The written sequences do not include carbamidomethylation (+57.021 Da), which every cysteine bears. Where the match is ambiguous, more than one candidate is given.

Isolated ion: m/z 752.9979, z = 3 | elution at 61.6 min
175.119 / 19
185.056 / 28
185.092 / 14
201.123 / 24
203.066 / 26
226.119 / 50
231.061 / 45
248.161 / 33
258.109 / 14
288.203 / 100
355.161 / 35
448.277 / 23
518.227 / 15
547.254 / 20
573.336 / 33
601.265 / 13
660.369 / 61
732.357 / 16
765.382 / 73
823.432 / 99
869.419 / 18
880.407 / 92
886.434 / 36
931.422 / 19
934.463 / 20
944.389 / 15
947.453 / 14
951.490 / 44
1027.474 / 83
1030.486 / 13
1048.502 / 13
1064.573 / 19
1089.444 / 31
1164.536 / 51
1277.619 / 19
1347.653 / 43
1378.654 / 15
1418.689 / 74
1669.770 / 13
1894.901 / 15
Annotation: a2 at 203.066 | b2 at 231.061 | y2 at 248.161 | int. PQE at 355.161 | y4 at 448.277 | int. PQEY at 518.227 | int. PQEYTL at 732.357 | y7 at 765.382 | y8 at 880.407 | y9 at 1027.474 | y10 at 1164.536 | y11 at 1277.619
Best match: DDMPQEYTLHFN(+0.98)GMESLTK
Probability correct: 99%
Modified residues: deamidation on N12 | Molecular formula: C97H145N23O35S2 | Calculated monoisotopic mass: 2255.9715 Da | Explained intensity: 37% | Bond coverage: 8 of 18

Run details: Sampled organism(s): Schistosoma mansoni. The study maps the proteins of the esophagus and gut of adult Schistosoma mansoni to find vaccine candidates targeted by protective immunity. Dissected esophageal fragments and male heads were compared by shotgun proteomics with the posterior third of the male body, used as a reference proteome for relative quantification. Proteolytic enzyme: trypsin.